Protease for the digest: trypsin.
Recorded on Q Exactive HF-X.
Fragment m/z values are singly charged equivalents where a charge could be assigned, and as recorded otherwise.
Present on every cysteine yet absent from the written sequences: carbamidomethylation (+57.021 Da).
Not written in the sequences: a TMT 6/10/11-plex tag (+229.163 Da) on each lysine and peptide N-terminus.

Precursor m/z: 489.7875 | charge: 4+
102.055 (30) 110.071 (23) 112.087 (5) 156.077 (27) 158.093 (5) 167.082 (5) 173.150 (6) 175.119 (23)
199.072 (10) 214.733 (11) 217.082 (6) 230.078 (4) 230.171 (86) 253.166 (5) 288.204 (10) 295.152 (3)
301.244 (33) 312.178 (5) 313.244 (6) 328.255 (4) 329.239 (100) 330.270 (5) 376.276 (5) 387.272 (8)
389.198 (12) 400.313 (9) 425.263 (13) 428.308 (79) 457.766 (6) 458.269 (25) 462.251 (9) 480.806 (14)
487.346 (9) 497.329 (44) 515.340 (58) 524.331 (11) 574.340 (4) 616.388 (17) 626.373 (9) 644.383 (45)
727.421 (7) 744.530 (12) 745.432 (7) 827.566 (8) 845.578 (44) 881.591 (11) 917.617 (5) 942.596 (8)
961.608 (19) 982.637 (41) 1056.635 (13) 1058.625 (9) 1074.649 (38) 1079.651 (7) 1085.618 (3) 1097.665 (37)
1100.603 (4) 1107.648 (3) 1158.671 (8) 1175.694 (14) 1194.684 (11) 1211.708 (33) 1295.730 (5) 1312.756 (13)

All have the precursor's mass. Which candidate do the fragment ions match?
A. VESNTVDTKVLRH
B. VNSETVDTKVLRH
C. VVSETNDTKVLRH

Chosen: C (VVSETNDTKVLRH). Matches (b and y ions) = 8 for A, 8 for B and 14 for C.

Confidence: 0.99
Ion assignments: 329.239 -> b1+ | 230.171 -> whole tag | 428.308 -> b2+ | 515.340 -> b3+ | 644.383 -> b4+ | 497.329 -> b3-H2O+ | 982.637 -> y6+ | 1097.665 -> y7+ | 301.244 -> a1+ | 1211.708 -> y8+ | 102.055 -> imm(E) | 156.077 -> y1+ | 110.071 -> imm(H) | 616.388 -> a4+ | 425.263 -> y3+ | 1312.756 -> y9+ | 881.591 -> y5+ | 1194.684 -> y8-NH3+ | 524.331 -> y4+ | 199.072 -> int. SE-H2O | 400.313 -> a2+ | 487.346 -> a3+ | 626.373 -> b4-H2O+ | 727.421 -> b5-H2O+ | 745.432 -> b5+ | 1079.651 -> y7-H2O+ | 217.082 -> int. SE | 112.087 -> imm(R-NH3) | 1295.730 -> y9-NH3+ | 312.178 -> y2+ | 574.340 -> int. DTK | 230.078 -> int. ND | 295.152 -> y2-NH3+